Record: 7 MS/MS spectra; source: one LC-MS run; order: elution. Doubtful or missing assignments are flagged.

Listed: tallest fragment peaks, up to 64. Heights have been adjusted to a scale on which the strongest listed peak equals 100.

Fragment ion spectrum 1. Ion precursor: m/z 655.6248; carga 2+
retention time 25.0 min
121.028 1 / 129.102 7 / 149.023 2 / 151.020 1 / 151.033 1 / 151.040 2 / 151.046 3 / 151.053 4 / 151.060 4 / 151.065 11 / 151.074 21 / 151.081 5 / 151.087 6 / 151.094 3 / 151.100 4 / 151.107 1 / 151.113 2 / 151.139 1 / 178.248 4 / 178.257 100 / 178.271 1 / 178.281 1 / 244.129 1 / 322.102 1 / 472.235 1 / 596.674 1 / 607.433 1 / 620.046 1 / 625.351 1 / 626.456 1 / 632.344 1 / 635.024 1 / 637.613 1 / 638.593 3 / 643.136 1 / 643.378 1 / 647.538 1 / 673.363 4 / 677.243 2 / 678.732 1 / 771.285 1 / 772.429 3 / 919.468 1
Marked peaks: none
Call: none found
Observed mass: 1309.235 Da

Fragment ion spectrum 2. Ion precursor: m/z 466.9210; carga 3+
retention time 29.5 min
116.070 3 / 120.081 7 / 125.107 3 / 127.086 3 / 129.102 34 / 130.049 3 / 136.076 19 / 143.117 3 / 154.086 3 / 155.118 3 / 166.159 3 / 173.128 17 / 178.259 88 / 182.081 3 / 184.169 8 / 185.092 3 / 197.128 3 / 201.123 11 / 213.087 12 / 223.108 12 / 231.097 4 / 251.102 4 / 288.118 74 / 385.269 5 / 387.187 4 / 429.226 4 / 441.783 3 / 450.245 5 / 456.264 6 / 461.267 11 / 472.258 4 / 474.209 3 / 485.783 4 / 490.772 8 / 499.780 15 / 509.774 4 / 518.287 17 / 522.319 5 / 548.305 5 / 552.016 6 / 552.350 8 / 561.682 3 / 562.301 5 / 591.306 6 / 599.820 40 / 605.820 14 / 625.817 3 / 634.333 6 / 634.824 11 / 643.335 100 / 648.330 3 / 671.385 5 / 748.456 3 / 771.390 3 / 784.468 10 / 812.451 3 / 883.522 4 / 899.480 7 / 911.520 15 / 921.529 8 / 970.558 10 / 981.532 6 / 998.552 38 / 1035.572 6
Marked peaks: 288.12 y3 +PDG; 387.19 y4 +V; 671.39 y6 +RK; 784.47 y7 +L; 921.53 y8 +H; 461.27 y8^2; 1035.57 y9 +N; 518.29 y9^2; 599.82 y10^2 +Y; 643.34 y11^2 +S; 429.23 y11^3; 201.12 b2 +LS; 509.77 y9-NH3^2; 591.31 y10-NH3^2; 634.33 y11-H2O^2; 634.82 y11-NH3^2; 173.13 a2; 185.09 internal-PD-CO; 197.13 internal-VP; 213.09 internal-PD; 223.11 internal-SY-CO; 251.10 internal-SY; 136.08 Imm-Y
Call: LSYNHLRKVPDG - very high, 99%
Modified residues: none | Calculated mass: 1397.7415 Da | Species: Homo sapiens | Observed mass: 1397.741 Da

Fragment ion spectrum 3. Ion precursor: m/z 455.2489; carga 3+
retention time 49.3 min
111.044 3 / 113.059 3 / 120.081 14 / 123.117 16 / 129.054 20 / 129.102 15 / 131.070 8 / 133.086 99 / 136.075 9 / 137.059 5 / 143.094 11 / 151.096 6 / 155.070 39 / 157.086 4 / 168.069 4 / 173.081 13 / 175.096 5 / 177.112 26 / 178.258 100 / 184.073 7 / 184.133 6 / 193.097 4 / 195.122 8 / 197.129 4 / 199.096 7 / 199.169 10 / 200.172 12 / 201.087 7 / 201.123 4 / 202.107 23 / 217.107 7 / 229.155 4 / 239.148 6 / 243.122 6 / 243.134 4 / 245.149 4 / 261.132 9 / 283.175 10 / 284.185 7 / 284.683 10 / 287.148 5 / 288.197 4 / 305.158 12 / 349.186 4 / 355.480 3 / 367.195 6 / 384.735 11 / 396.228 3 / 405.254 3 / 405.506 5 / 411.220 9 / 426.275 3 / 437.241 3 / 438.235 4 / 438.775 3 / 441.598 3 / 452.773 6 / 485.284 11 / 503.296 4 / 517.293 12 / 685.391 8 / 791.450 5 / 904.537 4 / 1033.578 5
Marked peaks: none
Call: no reliable match
Observed mass: 1362.725 Da

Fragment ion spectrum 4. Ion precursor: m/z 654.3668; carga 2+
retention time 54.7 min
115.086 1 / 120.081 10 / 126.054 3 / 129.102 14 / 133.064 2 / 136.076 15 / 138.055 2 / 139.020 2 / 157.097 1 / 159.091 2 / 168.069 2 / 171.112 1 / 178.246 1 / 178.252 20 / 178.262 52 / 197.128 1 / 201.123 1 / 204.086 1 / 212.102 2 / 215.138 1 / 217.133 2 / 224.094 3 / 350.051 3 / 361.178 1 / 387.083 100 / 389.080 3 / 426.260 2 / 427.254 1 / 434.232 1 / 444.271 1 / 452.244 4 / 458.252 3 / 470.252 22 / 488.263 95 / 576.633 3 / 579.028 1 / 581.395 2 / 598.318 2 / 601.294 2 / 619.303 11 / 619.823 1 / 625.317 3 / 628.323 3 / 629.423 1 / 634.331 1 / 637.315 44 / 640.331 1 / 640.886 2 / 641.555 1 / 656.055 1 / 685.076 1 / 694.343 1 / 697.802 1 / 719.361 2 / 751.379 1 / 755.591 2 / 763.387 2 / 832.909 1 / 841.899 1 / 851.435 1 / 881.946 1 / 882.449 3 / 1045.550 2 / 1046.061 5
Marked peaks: none
Call: no confident match
Observed mass: 1306.719 Da

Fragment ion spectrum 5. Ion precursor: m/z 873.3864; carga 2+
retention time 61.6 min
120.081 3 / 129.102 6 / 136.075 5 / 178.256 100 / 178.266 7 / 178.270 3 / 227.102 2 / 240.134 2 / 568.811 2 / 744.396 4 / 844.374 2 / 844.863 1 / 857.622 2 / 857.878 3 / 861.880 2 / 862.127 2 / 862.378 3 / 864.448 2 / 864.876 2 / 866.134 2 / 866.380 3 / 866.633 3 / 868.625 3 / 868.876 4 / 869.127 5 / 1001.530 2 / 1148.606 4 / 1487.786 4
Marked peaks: none
Call: unassigned
Observed mass: 1744.758 Da

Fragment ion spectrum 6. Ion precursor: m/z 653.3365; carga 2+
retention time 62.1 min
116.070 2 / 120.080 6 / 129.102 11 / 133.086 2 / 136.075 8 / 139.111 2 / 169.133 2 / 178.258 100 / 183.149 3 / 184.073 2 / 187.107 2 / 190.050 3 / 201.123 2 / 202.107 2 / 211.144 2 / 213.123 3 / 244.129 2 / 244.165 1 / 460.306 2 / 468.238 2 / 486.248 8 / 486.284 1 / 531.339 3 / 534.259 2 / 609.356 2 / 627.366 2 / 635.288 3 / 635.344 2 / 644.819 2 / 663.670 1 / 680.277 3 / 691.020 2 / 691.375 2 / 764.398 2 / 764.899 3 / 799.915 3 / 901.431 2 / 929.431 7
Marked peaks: none
Call: not identified
Observed mass: 1304.658 Da

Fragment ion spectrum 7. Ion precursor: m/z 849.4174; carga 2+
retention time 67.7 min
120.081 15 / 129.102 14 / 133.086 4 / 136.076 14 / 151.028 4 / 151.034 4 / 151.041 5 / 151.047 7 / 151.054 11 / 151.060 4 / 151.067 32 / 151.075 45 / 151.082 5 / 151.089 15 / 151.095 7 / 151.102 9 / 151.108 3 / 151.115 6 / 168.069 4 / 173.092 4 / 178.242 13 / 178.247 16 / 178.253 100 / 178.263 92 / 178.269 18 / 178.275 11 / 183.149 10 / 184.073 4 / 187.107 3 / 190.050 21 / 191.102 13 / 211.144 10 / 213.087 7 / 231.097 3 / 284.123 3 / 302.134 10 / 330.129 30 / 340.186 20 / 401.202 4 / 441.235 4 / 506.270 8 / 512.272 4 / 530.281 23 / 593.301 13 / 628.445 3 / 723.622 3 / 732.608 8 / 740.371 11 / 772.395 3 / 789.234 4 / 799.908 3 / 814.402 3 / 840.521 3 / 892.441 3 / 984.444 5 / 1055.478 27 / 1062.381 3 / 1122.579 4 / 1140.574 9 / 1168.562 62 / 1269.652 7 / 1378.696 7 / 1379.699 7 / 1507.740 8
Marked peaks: 191.10 y2 +TA; 530.28 y5 +PIE; 1122.58 y11; 1269.65 y12 +F; 330.13 b3 +VDD; 984.44 b9; 1055.48 b10 +A; 1168.56 b11 +I; 1378.70 b13 +PI; 1507.74 b14 +E; 173.09 y2-H2O; 512.27 y5-H2O; 187.11 a2; 302.13 a3; 1140.57 a11; 340.19 internal-PIE; 441.24 internal-PIET; 506.27 internal-PSHAI; 120.08 Imm-F; 1379.70 b13 M+1
Call: VDDVFSPSHAIPIETA - high, 90%
Modified residues: none | Calculated mass: 1696.8308 Da | Species: Homo sapiens | Observed mass: 1696.820 Da

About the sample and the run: In terms of species, the sample is from Homo sapiens. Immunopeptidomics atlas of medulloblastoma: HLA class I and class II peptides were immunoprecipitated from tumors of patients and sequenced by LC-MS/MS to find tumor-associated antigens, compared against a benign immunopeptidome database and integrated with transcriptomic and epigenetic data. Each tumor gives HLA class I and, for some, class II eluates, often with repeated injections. Sample preparation did not include digestion with a protease. The fragmentation method was HCD, and the measurements were made on Orbitrap Fusion Lumos.